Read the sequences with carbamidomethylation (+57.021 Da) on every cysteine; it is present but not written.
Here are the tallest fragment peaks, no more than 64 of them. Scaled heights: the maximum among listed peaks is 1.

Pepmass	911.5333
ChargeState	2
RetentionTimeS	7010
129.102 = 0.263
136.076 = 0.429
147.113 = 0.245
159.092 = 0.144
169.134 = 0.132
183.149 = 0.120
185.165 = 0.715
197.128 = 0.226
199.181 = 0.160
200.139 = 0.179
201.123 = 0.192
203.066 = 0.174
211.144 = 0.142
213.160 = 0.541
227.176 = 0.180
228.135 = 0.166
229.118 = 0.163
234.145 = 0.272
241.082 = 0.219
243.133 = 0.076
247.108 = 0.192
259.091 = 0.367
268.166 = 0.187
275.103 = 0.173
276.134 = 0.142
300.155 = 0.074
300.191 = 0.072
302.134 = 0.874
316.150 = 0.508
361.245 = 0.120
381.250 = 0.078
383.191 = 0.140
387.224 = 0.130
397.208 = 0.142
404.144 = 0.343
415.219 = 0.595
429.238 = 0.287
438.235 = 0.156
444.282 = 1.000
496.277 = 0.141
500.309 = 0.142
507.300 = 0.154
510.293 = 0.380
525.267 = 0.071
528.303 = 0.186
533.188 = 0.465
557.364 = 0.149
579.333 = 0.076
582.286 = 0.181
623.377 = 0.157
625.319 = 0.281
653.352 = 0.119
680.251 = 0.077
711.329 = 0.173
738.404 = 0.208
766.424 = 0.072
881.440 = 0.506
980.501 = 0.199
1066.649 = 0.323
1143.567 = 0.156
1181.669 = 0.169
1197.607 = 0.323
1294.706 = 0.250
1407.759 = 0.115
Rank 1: LVSDIIDPVALEIPLSK - firm, 99%
Chemical formula: C84H144N18O26
Calculated monoisotopic mass: 1821.0499 Da
Precursor error: +1.2 ppm
Matched intensity: 50%
Bonds covered: 10 of 16
Protein match: Telomere-associated protein RIF1 (RIF1, Q5UIP0)
Position in protein: 2399-2415
Organism: Homo sapiens
Peak identities:
| m/z | ion |
|---|---|
| 147.113 | y1 |
| 234.145 | y2 |
| 444.282 | y4 |
| 557.364 | y5 |
| 1066.649 | y10 |
| 1181.669 | y11 |
| 213.160 | b2 |
| 300.191 | b3 |
| 415.219 | b4 |
| 528.303 | b5 |
| 129.102 | y1-H2O |
| 397.208 | b4-H2O |
| 510.293 | b5-H2O |
| 623.377 | b6-H2O |
| 738.404 | b7-H2O |
| 185.165 | a2 |
| 387.224 | a4 |
| 500.309 | a5 |
| 268.166 | PVA internal |
| 302.134 | VSD internal |
| 316.150 | SDI internal |
| 381.250 | PVAL internal |
| 383.191 | DPVA internal |
| 429.238 | SDII internal |

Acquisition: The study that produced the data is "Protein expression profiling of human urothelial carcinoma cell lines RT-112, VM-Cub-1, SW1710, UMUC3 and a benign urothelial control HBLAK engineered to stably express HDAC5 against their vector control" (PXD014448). The specimen is from Homo sapiens. Sample details: strain: SW1710; material: cultured cells; genotype: HDAC5 overexpression (lentiviral); health: urothelial carcinoma; medium: DMEM GlutaMAX with 10% fetal calf serum. Proteins were cut into peptides with trypsin. Spectra from Q Exactive, fragmentation method HCD.